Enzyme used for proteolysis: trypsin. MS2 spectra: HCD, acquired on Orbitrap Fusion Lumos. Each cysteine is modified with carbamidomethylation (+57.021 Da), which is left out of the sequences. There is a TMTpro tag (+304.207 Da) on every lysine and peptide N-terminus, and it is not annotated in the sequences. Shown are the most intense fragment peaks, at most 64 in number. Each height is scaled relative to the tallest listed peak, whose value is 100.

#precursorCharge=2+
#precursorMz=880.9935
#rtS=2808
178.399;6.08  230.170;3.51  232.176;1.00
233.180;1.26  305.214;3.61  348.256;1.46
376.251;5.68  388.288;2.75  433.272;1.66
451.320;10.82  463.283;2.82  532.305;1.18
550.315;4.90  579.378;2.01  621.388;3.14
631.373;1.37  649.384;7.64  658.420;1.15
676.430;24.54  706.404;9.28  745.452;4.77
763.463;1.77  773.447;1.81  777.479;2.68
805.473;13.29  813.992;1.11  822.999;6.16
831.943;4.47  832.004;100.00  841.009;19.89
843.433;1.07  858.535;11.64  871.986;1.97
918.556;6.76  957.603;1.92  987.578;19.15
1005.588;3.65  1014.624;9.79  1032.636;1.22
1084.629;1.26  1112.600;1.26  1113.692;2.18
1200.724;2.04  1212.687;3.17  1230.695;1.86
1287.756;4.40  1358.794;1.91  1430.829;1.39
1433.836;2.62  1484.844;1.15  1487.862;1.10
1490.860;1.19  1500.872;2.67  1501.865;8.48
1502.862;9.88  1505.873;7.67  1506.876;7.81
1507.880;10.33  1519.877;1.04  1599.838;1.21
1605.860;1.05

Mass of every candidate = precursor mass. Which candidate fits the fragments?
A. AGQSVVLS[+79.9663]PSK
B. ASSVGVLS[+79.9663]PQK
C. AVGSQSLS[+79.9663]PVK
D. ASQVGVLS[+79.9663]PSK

Which one? B, ASSVGVLS[+79.9663]PQK. Ion matches (b and y): 3 for A, 12 for B, 2 for C and 3 for D.

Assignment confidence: firm
Marked peaks:
mz,ion
451.320,y_1
579.378,y_2
676.430,y_3
843.433,y_4
1112.600,y_7
376.251,b_1
463.283,b_2
550.315,b_3
649.384,b_4
706.404,b_5
805.473,b_6
918.556,b_7
658.420,y_3-H2O
745.452,y_4-H3PO4
858.535,y_5-H3PO4
957.603,y_6-H3PO4
1014.624,y_7-H3PO4
1113.692,y_8-H3PO4
1200.724,y_9-H3PO4
1287.756,y_10-H3PO4
532.305,b_3-H2O
631.373,b_4-H2O
987.578,b_8-H3PO4
1084.629,b_9-H3PO4
1212.687,b_10-H3PO4
348.256,a_1
621.388,a_4
777.479,a_6
832.004,prec-H3PO4++
871.986,prec-H2O++
305.214,whole tag